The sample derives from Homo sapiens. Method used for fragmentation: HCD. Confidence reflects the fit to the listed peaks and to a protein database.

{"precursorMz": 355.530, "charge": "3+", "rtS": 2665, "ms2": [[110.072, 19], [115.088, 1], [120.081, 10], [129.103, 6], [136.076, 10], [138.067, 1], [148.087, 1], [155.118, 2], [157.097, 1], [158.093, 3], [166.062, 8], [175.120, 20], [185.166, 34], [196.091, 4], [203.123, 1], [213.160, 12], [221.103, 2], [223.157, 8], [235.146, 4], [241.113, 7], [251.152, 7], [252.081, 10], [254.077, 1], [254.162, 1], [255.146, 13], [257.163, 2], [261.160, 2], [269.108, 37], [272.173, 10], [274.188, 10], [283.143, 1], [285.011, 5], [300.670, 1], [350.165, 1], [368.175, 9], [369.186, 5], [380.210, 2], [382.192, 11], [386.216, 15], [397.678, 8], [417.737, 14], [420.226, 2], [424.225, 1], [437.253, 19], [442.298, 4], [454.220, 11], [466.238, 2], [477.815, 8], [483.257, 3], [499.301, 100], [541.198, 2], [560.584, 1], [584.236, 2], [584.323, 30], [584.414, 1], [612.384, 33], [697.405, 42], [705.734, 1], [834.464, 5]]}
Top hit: VMHLFYVR, 0.99
PTMs: none | Elemental formula: C51H77N13O10S | Calculated monoisotopic mass: 1063.5637 Da | Matched intensity: 36% | Bond coverage: 7 of 7 | Protein: Sphingosine kinase 1 (SPHK1, Q9NYA1) | Residues: 284-291 | Species: Homo sapiens | Neutral mass: 1063.568 Da | Order not shown by the fragments: none
Assignments: 175.120 -> y1, 274.188 -> y2, 437.253 -> y3, 584.323 -> y4, 697.405 -> y5, 834.464 -> y6, 417.737 -> y6^2+, 483.257 -> y7^2+, 368.175 -> b3, 158.093 -> y1-NH3, 257.163 -> y2-NH3, 420.226 -> y3-NH3, 350.165 -> b3-H2O, 203.123 -> a2, 382.192 -> internal MHL, 424.225 -> internal LFY, 110.072 -> immonium H, 120.081 -> immonium F, 136.076 -> immonium Y